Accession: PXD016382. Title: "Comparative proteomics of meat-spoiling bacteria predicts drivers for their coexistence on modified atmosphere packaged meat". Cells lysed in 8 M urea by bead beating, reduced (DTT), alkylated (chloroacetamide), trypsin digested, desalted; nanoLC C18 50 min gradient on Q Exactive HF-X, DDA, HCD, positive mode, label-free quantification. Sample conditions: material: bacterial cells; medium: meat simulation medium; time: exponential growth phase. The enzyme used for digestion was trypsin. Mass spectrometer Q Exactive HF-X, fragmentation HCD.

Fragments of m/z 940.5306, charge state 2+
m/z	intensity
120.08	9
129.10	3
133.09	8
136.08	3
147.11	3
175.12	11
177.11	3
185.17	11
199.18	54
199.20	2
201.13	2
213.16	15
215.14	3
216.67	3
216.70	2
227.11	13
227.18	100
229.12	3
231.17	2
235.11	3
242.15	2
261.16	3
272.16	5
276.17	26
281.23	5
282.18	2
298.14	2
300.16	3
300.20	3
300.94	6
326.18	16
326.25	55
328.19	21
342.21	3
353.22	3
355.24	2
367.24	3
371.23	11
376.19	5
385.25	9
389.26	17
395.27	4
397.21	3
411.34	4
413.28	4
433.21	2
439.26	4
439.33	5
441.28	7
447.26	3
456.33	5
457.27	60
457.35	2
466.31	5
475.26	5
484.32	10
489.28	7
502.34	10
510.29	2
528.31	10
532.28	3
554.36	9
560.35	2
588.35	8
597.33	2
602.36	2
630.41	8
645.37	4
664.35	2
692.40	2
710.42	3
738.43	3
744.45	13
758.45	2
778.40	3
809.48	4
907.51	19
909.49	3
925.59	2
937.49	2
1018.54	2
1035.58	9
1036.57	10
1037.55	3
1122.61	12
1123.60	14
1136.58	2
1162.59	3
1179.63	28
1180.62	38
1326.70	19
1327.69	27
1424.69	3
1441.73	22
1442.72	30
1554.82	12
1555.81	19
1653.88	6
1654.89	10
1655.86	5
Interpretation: IIVLDFGSQYNQLITR (99%)
Monoisotopic mass: 1879.0203 Da; Explained intensity: 63%; Backbone bonds with an ion: 14 of 15; Precursor neutral mass: 1879.047 Da; Order not fixed by the main ion series: none
Annotation: imm. F (120.08); imm. Y (136.08); y1 (175.12); internal-IV-CO (185.17); a2 (199.18); internal-LD-CO (201.13); internal-IV (213.16); internal-IT (215.14); b2 (227.18); internal-LD (229.12); internal-QL (242.15); y2 (276.17); b3 (326.25); internal-VLD (328.19); internal-QLI (355.24); internal-LDF (376.19); y3 (389.26); a4 (411.34); internal-LDFG (433.21); b4 (439.33); internal-IVLD (441.28); internal-VLDF (475.26); y4 (502.34); b5 (554.36); y5 (630.41); y6 (744.45); b7 (758.45); y7 (907.51); y8-NH3 (1018.54); y8 (1035.58); y9 (1122.61); y10-NH3 (1162.59); y10 (1179.63); y10 isotope (1180.62); y11 (1326.70); y12-NH3 (1424.69); y12 (1441.73); y12 isotope (1442.72); y13 (1554.82); y14 (1653.88); y14 isotope (1654.89)